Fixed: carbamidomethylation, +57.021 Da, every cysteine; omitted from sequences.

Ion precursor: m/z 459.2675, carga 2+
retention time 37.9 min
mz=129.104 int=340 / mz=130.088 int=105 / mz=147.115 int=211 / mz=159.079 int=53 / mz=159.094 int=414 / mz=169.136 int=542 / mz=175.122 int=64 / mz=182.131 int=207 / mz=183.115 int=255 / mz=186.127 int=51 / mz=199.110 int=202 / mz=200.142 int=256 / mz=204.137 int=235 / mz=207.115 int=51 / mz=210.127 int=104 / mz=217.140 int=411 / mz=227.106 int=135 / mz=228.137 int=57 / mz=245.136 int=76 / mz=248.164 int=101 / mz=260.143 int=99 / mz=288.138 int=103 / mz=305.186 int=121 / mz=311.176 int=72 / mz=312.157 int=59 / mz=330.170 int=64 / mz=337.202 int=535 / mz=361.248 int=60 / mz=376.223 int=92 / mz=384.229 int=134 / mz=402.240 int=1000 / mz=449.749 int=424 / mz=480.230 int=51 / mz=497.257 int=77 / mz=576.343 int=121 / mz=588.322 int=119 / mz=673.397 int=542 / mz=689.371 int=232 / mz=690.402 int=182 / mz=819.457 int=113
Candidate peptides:
1) LMPSITQK [highly likely, 95%]
PTMs: none
Error: +16.6 ppm
Intensity explained: 30%
Backbone bonds with an ion: 4 of 7
Protein match: Winged helix-turn-helix transcriptional regulator (RAK27_12595, A0AAW9K5L3)
Position in protein: 42-49
Organism: Carnobacterium maltaromaticum
Measured neutral mass: 916.520 Da
Order not fixed by the main ion series: L1-M2, S4-I5, T6-Q7
What each peak is: 129.104 y1-H2O, 130.088 y1-NH3, 147.115 y1, 217.140 a2, 245.136 b2, 337.202 y6 2+, 376.223 y3, 576.343 y5, 673.397 y6

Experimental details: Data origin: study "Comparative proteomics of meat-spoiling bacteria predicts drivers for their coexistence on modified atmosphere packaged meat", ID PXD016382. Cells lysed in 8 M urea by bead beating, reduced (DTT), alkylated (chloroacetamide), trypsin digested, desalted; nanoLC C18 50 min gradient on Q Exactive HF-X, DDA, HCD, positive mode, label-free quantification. Recorded for this sample: material: bacterial cells; medium: meat simulation medium; time: exponential growth phase. Protease used: trypsin. Precursors were fragmented using HCD; instrument: Q Exactive HF-X.